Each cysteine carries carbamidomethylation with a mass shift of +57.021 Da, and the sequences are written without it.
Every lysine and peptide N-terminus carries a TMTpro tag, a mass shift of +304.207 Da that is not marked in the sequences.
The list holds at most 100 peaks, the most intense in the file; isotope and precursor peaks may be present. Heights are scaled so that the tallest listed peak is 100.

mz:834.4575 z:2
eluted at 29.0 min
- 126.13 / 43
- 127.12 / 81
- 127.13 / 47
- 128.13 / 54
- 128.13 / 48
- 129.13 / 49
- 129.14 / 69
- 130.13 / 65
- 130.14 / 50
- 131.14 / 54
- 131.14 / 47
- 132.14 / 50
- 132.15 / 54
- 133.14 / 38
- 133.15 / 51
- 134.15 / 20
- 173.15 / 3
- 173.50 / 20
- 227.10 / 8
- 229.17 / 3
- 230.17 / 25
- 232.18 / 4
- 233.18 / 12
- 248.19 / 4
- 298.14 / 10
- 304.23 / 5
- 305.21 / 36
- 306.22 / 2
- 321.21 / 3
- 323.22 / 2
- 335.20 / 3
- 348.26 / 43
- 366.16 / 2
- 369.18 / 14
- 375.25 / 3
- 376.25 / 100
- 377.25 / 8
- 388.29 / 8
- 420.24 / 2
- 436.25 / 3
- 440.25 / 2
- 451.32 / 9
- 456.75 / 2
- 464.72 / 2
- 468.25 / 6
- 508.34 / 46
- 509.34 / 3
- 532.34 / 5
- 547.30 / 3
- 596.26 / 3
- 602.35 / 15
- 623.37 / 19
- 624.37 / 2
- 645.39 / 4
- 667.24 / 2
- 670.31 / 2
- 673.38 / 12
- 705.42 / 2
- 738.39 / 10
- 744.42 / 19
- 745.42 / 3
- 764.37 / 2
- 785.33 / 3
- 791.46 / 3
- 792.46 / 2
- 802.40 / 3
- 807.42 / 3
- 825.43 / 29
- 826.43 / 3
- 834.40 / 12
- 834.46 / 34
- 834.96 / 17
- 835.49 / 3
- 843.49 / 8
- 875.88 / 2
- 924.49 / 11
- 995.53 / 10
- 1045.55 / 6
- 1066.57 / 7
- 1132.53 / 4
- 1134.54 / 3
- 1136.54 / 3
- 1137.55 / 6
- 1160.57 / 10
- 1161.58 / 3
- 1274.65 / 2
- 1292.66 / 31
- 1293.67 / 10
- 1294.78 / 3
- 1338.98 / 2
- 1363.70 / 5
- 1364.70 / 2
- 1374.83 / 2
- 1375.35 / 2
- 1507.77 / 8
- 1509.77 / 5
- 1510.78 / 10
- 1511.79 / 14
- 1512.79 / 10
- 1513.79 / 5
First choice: APEAAVSDDGK
Probability: 99%
Other contenders: none found
PTMs: only the fixed ones
Molecular formula: C59[13C]14H120N14[15N]4O25
Calculated mass: 1666.9023 Da
Precursor mass error: -1.1 ppm
Backbone bonds with an ion: 9 of 10
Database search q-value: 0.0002
Neutral mass: 1666.900 Da
Peak annotations: 126.13 -> tag reporter, 127.12 -> tag reporter, 127.13 -> tag reporter, 128.13 -> tag reporter, 128.13 -> tag reporter, 129.13 -> tag reporter, 129.14 -> tag reporter, 130.13 -> tag reporter, 130.14 -> tag reporter, 131.14 -> tag reporter, 131.14 -> tag reporter, 132.14 -> tag reporter, 132.15 -> tag reporter, 133.14 -> tag reporter, 133.15 -> tag reporter, 134.15 -> tag reporter, 227.10 -> PE internal, 298.14 -> PEA internal, 305.21 -> intact tag, 306.22 -> intact tag isotope, 348.26 -> a1, 369.18 -> PEAA internal, 376.25 -> b1, 377.25 -> b1 isotope, 451.32 -> y1, 468.25 -> PEAAV internal, 508.34 -> y2, 509.34 -> y2 isotope, 602.35 -> b3, 623.37 -> y3, 624.37 -> y3 isotope, 645.39 -> a4, 673.38 -> b4, 738.39 -> y4, 744.42 -> b5, 745.42 -> b5 isotope, 807.42 -> y5-H2O, 825.43 -> y5, 826.43 -> y5 isotope, 834.46 -> precursor^2, 834.96 -> precursor^2 isotope, 843.49 -> b6, 924.49 -> y6, 995.53 -> y7, 1045.55 -> b8, 1066.57 -> y8, 1160.57 -> b9, 1161.58 -> b9 isotope, 1274.65 -> y10-H2O, 1292.66 -> y10, 1293.67 -> y10 isotope

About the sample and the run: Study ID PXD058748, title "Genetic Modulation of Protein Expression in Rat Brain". Sample organism: Rattus norvegicus. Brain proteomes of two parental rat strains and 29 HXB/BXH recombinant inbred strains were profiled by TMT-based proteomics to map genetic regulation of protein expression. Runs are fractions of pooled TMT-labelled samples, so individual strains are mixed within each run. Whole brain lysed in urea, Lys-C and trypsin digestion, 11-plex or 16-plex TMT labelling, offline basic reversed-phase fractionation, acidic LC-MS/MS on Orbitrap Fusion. The proteins underwent trypsin digestion. Acquisition details: instrument Orbitrap Fusion, fragmentation HCD.